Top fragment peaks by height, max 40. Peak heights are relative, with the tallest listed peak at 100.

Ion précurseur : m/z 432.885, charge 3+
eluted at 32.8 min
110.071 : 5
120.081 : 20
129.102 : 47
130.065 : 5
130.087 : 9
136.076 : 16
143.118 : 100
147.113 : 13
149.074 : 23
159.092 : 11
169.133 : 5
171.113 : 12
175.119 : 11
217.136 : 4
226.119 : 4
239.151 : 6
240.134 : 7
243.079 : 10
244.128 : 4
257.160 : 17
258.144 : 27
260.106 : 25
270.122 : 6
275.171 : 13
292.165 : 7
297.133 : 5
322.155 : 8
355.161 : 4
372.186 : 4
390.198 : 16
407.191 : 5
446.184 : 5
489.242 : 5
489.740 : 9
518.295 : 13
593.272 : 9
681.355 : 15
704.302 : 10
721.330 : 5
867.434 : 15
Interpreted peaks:
129.10 y1-H2O
130.09 y1-NH3
136.08 immonium Y
143.12 a2
147.11 y1
159.09 immonium W
171.11 b2
244.13 internal-KD
257.16 y2-H2O
258.14 y2-NH3
260.11 internal-MQ
275.17 y2
292.17 internal-YK
372.19 y3-H2O
390.20 y3
407.19 internal-YKD
446.18 internal-MQW
489.24 y7-H2O++
489.74 y7-NH3++
518.30 y4
593.27 internal-WYKD
681.36 y5
867.43 y6
Best candidate: GLMQWYKDQK
Confidence in the match: 0.99
Formula: C59H89N15O16S; Calculated monoisotopic mass: 1295.6332 Da; Bond coverage: 7 of 9

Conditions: Recorded for this sample: run type: standard. Note that fragmentation was by HCD. Material: synthetic peptides.